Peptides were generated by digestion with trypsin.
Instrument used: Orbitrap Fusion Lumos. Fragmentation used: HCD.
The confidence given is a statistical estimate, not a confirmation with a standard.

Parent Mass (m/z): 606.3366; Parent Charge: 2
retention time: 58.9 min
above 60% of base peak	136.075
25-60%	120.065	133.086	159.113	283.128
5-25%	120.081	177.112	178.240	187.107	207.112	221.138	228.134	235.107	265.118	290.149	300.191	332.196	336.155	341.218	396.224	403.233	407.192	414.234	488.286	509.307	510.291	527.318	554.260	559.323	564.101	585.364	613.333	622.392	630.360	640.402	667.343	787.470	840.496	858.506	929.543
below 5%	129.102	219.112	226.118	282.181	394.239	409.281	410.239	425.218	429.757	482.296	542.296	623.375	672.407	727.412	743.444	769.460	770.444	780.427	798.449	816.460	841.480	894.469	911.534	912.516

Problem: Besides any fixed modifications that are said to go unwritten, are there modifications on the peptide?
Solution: Modifications to report: none.

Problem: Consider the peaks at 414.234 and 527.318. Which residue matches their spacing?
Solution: The gap equals 113.084 and corresponds to leucine or isoleucine (L/I), which has a residue mass of 113.084.

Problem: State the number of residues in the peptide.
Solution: A total of 11 residues.

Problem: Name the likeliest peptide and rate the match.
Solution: SVINLLFAAYT
Estimated confidence: secure

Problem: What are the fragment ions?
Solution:
y1 120.065
F immonium 120.081
Y immonium 136.075
a2 159.113
b2 187.107
int AY-CO 207.112
int FA 219.112
int IN 228.134
int AY 235.107
y2-H2O 265.118
b3-H2O 282.181
y2 283.128
int FAA 290.149
b3 300.191
int LFA 332.196
y3-H2O 336.155
int INL 341.218
b4-H2O 396.224
int LFAA 403.233
y4-H2O 407.192
b4 414.234
int NLLF 488.286
b5-H2O 509.307
b5-NH3 510.291
b5 527.318
y5-H2O 554.260
b6-H2O 622.392
b6-NH3 623.375
b6 640.402
y6-H2O 667.343
b7-H2O 769.460
b7-NH3 770.444
y7-H2O 780.427
b7 787.470
b8-H2O 840.496
b8-NH3 841.480
b8 858.506
y8-H2O 894.469
b9-H2O 911.534
b9-NH3 912.516
b9 929.543

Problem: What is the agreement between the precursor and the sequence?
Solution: Calculated m/z 606.3372 implies an error of -0.9 ppm.

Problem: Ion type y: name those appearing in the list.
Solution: y1 and y2.

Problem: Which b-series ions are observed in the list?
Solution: b2, b3, b4, b5, b6, b7, b8 and b9.

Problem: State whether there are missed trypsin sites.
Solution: No, none.